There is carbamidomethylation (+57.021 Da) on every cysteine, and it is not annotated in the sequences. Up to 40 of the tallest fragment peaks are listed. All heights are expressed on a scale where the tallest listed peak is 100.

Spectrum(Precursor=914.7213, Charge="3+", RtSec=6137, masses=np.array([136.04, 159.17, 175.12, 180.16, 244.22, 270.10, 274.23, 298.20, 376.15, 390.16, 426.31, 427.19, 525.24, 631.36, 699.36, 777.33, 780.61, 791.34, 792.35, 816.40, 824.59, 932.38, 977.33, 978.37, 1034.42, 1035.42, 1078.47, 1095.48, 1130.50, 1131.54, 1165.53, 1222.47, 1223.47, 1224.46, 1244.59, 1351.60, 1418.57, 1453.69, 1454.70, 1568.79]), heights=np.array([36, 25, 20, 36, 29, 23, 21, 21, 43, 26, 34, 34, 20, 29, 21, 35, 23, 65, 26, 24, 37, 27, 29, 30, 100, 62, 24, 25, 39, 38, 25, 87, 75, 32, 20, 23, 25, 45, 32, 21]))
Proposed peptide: QWEVCNDYPSLQGMGWCNNEVR 0.90
Modifications: only the fixed ones; Chemical formula: C116H168N34O38S3; Bond coverage: 10 of 21; Source protein: Crystallin, beta A1b (cryba1b, Q6DGY4); Location: 121-142; Organism: Danio rerio; Measured neutral mass: 2741.142 Da; Order not shown by the fragments: Q1-D7, P9-Q12, N18-E20
Peak annotations: y1 = 175.12 | y2 = 274.23 | y5 = 631.36 | y6 = 791.34 | y7 = 977.33 | y8 = 1034.42 | y9 = 1165.53 | y10 = 1222.47 | y14++ = 824.59 | b7 = 932.38 | b8 = 1095.48 | b2-NH3 = 298.20 | b3-NH3 = 427.19 | b4-H2O = 525.24 | b8-NH3 = 1078.47 | b13-H2O++ = 780.61 | immonium Y = 136.04 | immonium W = 159.17 | y6 M+1 = 792.35 | y8 M+1 = 1035.42 | y10 M+1 = 1223.47

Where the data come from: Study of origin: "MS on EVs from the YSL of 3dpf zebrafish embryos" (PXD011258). Origin (species): Danio rerio. Sample conditions: material: extracellular vesicles. Peptides were generated by digestion with trypsin. Measured on LTQ Orbitrap (HCD). Expect fragment mass errors of up to 0.5 m/z.